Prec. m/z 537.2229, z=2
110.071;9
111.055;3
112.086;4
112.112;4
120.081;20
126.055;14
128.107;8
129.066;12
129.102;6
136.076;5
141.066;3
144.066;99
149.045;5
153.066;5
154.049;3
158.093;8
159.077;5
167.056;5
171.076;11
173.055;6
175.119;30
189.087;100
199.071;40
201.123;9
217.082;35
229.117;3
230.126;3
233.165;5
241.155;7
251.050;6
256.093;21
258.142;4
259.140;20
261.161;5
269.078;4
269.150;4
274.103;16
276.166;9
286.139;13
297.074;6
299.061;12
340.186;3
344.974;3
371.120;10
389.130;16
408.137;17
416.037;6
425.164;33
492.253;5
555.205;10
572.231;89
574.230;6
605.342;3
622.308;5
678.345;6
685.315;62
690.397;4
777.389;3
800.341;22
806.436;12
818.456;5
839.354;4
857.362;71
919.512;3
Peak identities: y1 175.119 | y2 276.166 | y3 425.164 | y4 572.231 | y5 685.315 | y6 800.341 | y7 857.362 | b2 217.082 | b3 274.103 | b4 389.130 | y1-17 158.093 | y2-17 259.140 | y3-17 408.137 | y4-17 555.205 | y7-18 839.354 | b2-18 199.071 | b3-18 256.093 | b4-18 371.120 | a2 189.087 | int TG-18 141.066 | int TG 159.077 | int GD 173.055 | int DI-28 201.123 | int DI 229.117 | int IF-28 233.165 | int C[Methylthio]T 251.050 | int IF 261.161 | int FC[Methylthio]-28 269.078 | int GDI 286.139 | int FC[Methylthio] 297.074 | R-17 immonium 112.086 | F immonium 120.081
Top hit: DTGDIFC[Methylthio]TR
Conf.: firm
Mods: methylthio (MMTS) blocking on C7
Monoisotopic mass: 1072.4318 Da
Cleavages seen: 7 of 8
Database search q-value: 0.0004

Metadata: Proteolytic enzyme: trypsin. Recorded with HCD fragmentation (instrument: LTQ Orbitrap Velos).